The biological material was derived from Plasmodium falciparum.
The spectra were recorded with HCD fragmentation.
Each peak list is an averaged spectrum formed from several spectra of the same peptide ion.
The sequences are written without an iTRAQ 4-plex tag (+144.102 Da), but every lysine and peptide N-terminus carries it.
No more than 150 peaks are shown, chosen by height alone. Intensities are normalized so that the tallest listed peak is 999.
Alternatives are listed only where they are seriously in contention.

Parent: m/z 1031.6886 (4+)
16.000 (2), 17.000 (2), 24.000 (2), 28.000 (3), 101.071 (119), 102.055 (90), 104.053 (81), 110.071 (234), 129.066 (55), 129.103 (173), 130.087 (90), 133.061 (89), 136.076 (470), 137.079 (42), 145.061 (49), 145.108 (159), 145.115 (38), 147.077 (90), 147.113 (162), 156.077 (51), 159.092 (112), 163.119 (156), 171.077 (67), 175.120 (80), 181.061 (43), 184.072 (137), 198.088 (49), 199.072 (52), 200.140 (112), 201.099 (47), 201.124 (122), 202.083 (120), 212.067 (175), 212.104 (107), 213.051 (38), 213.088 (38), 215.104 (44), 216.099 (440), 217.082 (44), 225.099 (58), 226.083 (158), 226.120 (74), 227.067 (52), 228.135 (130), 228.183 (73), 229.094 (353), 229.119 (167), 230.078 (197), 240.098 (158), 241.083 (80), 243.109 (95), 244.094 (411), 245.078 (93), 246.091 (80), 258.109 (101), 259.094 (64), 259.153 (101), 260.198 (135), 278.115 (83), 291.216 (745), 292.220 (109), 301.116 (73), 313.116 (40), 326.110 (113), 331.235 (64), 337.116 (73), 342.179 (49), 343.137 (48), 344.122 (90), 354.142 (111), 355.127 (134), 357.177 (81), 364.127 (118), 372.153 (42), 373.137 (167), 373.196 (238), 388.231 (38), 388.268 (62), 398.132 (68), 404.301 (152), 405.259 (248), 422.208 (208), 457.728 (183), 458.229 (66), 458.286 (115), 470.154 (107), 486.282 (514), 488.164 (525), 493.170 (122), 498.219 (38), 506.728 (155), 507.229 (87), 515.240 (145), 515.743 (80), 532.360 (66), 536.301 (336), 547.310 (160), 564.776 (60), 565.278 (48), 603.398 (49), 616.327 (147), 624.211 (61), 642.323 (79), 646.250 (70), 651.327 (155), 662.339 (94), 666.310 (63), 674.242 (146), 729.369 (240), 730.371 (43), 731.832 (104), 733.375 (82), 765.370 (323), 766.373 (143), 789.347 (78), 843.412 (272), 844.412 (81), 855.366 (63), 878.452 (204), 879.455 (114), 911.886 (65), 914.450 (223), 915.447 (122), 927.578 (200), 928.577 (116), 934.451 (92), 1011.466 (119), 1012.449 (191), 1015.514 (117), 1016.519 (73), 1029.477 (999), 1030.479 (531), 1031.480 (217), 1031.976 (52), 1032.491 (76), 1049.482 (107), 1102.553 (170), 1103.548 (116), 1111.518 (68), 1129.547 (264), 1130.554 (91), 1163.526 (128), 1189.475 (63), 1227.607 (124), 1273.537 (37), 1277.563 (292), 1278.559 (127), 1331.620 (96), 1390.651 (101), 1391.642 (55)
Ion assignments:
y1: 291.216
y2: 405.259
y3: 536.301
y4: 651.327
y5: 765.370
y6: 878.452
y7: 1015.514
y8: 1102.553
y10: 1331.620
y10(2+): 666.310
y11(2+): 731.832
y12(2+): 789.347
y14(2+): 911.886
b1: 259.153
b2: 373.196
b3: 486.282
b5: 729.369
b6: 843.412
b7: 914.450
b8: 1029.477
b10: 1227.607
y2-NH3: 388.231
y19-NH3(2+): 1189.475
b8-H2O: 1011.466
b8-NH3: 1012.449
b9-NH3: 1111.518
a3: 458.286
int(NAD): 301.116
int(NNN): 343.137
int(DNN): 344.122
int(EQN-H2O): 354.142
int(NIE): 357.177
int(EQN): 372.153
immonium Q: 101.071
immonium E: 102.055
immonium M: 104.053
immonium H: 110.071
intact tag: 145.108
y1 isotope: 292.220
b5 isotope: 730.371
y5 isotope: 766.373
b6 isotope: 844.412
y6 isotope: 879.455
b7 isotope: 915.447
y7 isotope: 1016.519
b8 isotope: 1030.479
b8 2nd isotope: 1031.480
b8 3rd isotope: 1032.491
y8 isotope: 1103.548
Proposed sequence: NNIENNADVVEQNMDDNNNNMDMNDSHLNDMNK
Estimated probability: 99%
Competing matches: none in contention
Monoisotopic mass: 4122.7252 Da
Explained intensity: 43%
Cleavages seen: 20 of 32
Stretches of unproven order: E4-N5, E11-N19, N20-M21, N24-D25